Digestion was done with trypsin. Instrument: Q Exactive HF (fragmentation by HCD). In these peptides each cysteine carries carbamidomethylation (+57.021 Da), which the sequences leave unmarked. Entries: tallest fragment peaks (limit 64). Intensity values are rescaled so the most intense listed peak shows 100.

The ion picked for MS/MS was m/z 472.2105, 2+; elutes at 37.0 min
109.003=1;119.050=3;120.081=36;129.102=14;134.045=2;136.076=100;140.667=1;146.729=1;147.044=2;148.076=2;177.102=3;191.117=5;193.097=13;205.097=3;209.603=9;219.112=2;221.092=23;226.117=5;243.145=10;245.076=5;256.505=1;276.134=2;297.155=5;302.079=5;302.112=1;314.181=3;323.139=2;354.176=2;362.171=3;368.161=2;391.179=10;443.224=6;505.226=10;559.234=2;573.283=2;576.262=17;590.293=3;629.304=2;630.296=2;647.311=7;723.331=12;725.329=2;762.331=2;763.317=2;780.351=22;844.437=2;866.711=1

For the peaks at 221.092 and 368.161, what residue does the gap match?
Delta = 147.069; match: phenylalanine (F) (residue mass 147.068).

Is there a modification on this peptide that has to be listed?
None to report.

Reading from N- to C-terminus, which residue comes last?
Aspartate, written D.

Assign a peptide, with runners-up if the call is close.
{"YGFANKED": "very strong, 99%"}

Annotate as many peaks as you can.
136.076 [Imm-Y] | 120.081 [Imm-F] | 221.092 [b2] | 780.351 [y7] | 576.262 [y5] | 193.097 [a2] | 723.331 [y6] | 391.179 [y3] | 505.226 [y4] | 243.145 [internal-NK] | 443.224 [internal-ANKE] | 191.117 [internal-FA-CO] | 245.076 [y2-H2O] | 362.171 [y6 2+] | 177.102 [internal-GF-CO] | 314.181 [internal-ANK] | 205.097 [internal-GF] | 219.112 [internal-FA] | 276.134 [internal-GFA] | 368.161 [b3] | 134.045 [y1] | 559.234 [y5-NH3]

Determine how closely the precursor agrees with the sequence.
Since the calculated m/z is 472.2114, the error works out to -2.0 ppm.

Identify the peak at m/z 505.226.
The identity of the m/z 505.226 peak is y4: the last 4 residues (NKED), charge 1+.

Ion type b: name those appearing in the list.
b2 and b3.